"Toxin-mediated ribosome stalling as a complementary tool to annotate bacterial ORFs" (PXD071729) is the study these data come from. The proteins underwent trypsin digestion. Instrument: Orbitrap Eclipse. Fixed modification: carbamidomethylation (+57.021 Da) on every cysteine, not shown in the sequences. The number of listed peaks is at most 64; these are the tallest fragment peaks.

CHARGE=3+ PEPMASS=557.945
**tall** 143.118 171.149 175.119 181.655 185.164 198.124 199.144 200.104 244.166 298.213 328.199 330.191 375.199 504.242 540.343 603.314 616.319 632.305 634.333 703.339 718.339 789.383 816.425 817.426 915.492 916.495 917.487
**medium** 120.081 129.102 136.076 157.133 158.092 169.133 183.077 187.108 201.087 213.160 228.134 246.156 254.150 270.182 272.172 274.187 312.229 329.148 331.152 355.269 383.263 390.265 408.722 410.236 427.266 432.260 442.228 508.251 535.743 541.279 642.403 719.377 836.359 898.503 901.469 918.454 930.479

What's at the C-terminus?
Arginine, i.e. R.

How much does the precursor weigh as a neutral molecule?
With 1.00728 as the proton mass, (m/z − 1.00728) × 3 = 1670.813 Da.

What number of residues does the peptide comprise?
Residues: 15.

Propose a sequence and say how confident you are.
  IAEQLEAQADVEAER (very strong, 99%)

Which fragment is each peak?
157.133  a2
158.092  y1-NH3
175.119  y1
375.199  y3
442.228  b4
504.242  y4
603.314  y5
718.339  y6
789.383  y7
Probably mixed in: VVVLAQEEAR (2+), giving b2 199.144, y2 246.156, b3 298.213, y5 632.305, y6 703.339, y7 816.425, y8 915.492